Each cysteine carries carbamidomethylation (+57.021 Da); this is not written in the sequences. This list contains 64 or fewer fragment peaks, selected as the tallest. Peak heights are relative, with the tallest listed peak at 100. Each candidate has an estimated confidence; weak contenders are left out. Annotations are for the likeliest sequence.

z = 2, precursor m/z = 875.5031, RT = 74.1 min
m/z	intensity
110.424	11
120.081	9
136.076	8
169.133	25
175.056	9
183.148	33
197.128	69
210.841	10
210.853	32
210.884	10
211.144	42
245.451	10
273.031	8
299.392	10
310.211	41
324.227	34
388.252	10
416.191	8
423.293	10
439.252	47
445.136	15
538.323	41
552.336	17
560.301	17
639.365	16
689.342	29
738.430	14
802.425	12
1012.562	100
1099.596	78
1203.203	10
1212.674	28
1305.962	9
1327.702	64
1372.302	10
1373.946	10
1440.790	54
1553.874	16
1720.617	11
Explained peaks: 388.25 (y3), 560.30 (y5), 689.34 (y6), 802.43 (y7), 1012.56 (y9), 1099.60 (y10), 1212.67 (y11), 1327.70 (y12), 1440.79 (y13), 1553.87 (y14), 197.13 (b2), 310.21 (b3), 423.29 (b4), 538.32 (b5), 738.43 (b7), 169.13 (a2), 183.15 (int. PI-28), 211.14 (int. PI), 324.23 (int. PII), 439.25 (int. PIID), 552.34 (int. PIIDI), 639.37 (int. PIIDIS)
Peptide: VPIIDISPLIEGDQIK 0.99
Backbone bonds with an ion: 10 of 15; Residues the ladder does not order: V1-P2, P8-L9, G12-D13, Q14-K16

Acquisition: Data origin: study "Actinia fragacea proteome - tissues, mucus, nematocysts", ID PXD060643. Sample: Actinia fragacea. Proteins were cut into peptides with trypsin. Spectrometer: Q Exactive HF.